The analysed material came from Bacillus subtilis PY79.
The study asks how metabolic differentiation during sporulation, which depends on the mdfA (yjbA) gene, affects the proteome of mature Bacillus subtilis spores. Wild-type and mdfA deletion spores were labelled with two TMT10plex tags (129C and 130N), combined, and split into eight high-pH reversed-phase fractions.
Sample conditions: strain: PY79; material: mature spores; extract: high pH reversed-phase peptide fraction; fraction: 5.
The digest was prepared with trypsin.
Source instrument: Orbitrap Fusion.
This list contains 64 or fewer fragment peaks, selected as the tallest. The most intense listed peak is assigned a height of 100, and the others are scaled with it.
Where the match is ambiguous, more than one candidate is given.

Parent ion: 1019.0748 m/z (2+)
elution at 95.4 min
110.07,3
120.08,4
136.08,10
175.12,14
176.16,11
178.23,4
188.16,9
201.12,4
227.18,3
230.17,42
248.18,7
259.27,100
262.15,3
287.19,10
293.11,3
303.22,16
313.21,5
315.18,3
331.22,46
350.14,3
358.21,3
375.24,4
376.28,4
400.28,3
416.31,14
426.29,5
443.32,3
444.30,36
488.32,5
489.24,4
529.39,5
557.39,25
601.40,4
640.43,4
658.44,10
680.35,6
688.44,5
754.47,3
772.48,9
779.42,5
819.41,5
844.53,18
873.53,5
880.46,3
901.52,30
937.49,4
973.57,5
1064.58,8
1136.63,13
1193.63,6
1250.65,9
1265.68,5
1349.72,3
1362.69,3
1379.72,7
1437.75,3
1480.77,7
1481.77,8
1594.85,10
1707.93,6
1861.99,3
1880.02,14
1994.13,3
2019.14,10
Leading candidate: [TMT6plex]-TILTNEYEGVSLLLSR
Confidence: 99%
Also possible: none close
PTMs: a TMT 6/10/11-plex tag on the N-terminus; Chemical formula: C88[13C]4H154N21[15N]O29; Monoisotopic mass: 2036.1357 Da; Intensity explained: 62%; Protein's organism: Bacillus subtilis; Measured neutral mass: 2036.135 Da; Order not shown by the fragments: none
Peak annotations:
* 331.22 = b1
* 230.17 = cleaved tag
* 444.30 = b2
* 901.52 = b6
* 557.39 = b3
* 844.53 = y8
* 303.22 = a1
* 175.12 = y1
* 416.31 = a2
* 1136.63 = y10
* 658.44 = b4
* 136.08 = immonium Y
* 772.48 = b5
* 1250.65 = b9
* 1481.77 = y13 isotope
* 1064.58 = b7
* 1480.77 = y13
* 1379.72 = y12
* 1193.63 = b8
* 1265.68 = y11
* 529.39 = a3
* 426.29 = b2-H2O
* 873.53 = a6
* 973.57 = y9
* 488.32 = y4
* 688.44 = y6
* 375.24 = y3
* 640.43 = b4-H2O
* 601.40 = y5
* 201.12 = int SL
* 262.15 = y2
* 227.18 = int IL
* 358.21 = y3-NH3
* 1362.69 = y12-NH3
* 1349.72 = b10
* 293.11 = int EY
* 350.14 = int YEG
* 754.47 = b5-H2O
Likely co-fragmented peptide: [TMT6plex]-EASYVTGITLFADGGMTQYPSFQAGRG (3+), giving b4 680.35, b5 779.42, y8 819.41, b6 880.46, b7 937.49